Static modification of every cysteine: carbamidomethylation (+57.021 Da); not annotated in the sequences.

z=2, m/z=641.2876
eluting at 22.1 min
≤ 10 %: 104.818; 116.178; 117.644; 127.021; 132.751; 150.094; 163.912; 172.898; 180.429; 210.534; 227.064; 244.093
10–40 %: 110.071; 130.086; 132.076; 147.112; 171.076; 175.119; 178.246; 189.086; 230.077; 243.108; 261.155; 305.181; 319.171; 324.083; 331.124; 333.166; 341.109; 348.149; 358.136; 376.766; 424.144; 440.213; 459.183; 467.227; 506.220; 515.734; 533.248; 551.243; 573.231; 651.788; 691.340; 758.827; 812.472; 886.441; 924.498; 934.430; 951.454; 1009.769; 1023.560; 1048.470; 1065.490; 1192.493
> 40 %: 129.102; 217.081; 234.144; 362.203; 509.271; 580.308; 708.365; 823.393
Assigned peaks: 129.102 = y1-H2O, 130.086 = y1-NH3, 147.112 = y1, 189.086 = a2, 217.081 = b2, 230.077 = int. DN, 234.144 = y2, 243.108 = int. NQ, 244.093 = int. QD, 305.181 = y3, 331.124 = b3, 358.136 = int. DNQ, 362.203 = y4, 459.183 = b4, 467.227 = y9-H2O^2, 509.271 = y5, 533.248 = y10^2, 580.308 = y6, 691.340 = y7-NH3, 708.365 = y7, 823.393 = y8, 934.430 = y9-NH3, 951.454 = y9, 1048.470 = y10-NH3, 1065.490 = y10
Best candidate: TDNQDQAFGASK
Estimated confidence: 99%
Calculated mass: 1280.5633 Da
Precursor error: -2.1 ppm
Matched intensity: 66%
Observed mass: 1280.561 Da

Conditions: Biological source: Prevotella intermedia ATCC 25611 = DSM 20706. The sample: strain: ATCC 25611. Protein cleavage by trypsin. Tandem mass spectra were obtained on Orbitrap Fusion Lumos.